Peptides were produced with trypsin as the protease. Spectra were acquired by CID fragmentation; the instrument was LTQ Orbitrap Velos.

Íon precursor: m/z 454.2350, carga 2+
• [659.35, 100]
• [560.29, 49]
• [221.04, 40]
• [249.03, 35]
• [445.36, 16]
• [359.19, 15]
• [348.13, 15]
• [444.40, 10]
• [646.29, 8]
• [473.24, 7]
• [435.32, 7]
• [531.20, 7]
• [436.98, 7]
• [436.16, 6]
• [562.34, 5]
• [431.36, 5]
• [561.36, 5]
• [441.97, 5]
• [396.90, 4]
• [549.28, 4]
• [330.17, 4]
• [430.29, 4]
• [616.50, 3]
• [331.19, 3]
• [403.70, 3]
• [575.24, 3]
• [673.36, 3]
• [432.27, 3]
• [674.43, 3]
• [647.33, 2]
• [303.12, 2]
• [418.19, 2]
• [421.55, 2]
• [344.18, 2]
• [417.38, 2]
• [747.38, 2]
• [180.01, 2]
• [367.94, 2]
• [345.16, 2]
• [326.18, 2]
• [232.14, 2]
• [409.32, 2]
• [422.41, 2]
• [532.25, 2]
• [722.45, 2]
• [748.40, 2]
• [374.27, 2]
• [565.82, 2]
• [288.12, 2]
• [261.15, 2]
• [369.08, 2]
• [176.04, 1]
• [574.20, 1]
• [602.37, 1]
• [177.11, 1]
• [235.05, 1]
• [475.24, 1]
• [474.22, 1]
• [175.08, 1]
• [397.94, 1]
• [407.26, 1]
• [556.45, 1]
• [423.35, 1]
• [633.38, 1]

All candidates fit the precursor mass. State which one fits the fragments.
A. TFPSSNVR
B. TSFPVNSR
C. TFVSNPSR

Choose C, TFVSNPSR. Matched b and y ions per candidate: 3 for A, 1 for B and 7 for C.

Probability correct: 99%
Fragment matches:
y6²⁺: 330.17
y3: 359.19
y7²⁺: 403.70
y4: 473.24
b5-NH3: 532.25
b5: 549.28
y5: 560.29
b6: 646.29
y6: 659.35